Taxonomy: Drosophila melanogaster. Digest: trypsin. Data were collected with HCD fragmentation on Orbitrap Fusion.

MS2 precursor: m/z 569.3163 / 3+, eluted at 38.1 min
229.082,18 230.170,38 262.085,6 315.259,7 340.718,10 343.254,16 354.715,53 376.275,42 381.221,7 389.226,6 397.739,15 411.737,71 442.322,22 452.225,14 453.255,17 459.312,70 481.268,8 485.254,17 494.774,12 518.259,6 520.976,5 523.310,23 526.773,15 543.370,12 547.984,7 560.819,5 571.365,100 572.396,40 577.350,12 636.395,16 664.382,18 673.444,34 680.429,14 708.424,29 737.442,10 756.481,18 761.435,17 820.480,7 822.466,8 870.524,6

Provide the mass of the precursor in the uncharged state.
Evaluating 3 × (m/z − 1.00728) gives 1704.927 Da.

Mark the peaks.
- intact tag, 230.170
- int. NM[Oxidation], 262.085
- a(1), 315.259
- b(1), 343.254
- b(4)(2+), 354.715
- y(1), 376.275
- b(5)(2+), 411.737
- b(2), 442.322
- y(2)-64, 459.312
- b(6)(2+), 485.254
- y(2), 523.310
- b(7)-18(2+), 526.773
- a(3), 543.370
- parent-64(3+), 547.984
- b(3), 571.365
- y(3)-64, 572.396
- y(3), 636.395
- y(4)-64, 673.444
- a(4), 680.429
- b(4), 708.424
- y(4), 737.442
- y(5)-64, 820.480
- b(5), 822.466

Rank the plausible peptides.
{"[TMT6plex]-LVEHNM[Oxidation]TLM[Oxidation]K[TMT6plex]": "confident"}